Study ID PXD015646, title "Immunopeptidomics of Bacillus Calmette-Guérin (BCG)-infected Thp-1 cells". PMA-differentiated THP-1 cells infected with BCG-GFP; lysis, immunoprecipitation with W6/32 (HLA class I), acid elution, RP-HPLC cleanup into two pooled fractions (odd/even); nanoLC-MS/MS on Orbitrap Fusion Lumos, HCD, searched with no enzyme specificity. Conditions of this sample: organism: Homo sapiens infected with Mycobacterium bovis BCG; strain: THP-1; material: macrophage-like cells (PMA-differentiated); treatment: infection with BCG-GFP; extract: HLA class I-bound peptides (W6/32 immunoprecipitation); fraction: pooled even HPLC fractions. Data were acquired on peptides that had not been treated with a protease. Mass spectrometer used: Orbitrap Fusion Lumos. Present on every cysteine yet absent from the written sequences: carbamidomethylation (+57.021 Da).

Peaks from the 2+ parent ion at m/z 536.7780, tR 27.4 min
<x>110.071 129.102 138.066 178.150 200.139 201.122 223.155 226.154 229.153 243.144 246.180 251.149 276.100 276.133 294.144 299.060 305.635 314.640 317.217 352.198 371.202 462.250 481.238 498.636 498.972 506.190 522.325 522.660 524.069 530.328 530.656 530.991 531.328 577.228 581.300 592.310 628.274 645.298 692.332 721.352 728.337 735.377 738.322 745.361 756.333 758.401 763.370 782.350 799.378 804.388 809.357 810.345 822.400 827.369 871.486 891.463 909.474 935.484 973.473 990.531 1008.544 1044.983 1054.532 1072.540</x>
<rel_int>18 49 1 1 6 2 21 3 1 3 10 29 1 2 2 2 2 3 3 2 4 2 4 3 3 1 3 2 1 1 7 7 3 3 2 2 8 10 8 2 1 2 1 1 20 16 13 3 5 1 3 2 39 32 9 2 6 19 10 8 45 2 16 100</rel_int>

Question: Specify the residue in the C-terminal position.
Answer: Residue: valine (V).

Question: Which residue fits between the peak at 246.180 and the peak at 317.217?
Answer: The match is alanine (A): gap 71.037, residue mass 71.037.

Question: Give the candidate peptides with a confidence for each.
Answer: HLTEM[Oxidation]QAKV
Estimated probability: 99%

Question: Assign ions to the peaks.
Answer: 110.071 = imm. H | 223.155 = a2 | 229.153 = y2-NH3 | 246.180 = y2 | 251.149 = b2 | 305.635 = b5-H2O++ | 314.640 = b5++ | 317.217 = y3 | 352.198 = b3 | 481.238 = b4 | 506.190 = internal TEM[Oxidation]Q | 592.310 = y5 | 628.274 = b5 | 692.332 = b6-CH4SO | 721.352 = y6 | 728.337 = a6 | 738.322 = b6-H2O | 756.333 = b6 | 758.401 = y7-CH4SO | 763.370 = b7-CH4SO | 799.378 = a7 | 804.388 = y7-H2O | 809.357 = b7-H2O | 810.345 = b7-NH3 | 822.400 = y7 | 827.369 = b7 | 871.486 = y8-CH4SO | 891.463 = b8-CH4SO | 935.484 = y8 | 1072.540 = parent

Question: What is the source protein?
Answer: Leupaxin (LPXN, O60711, Homo sapiens), residues 99 to 107.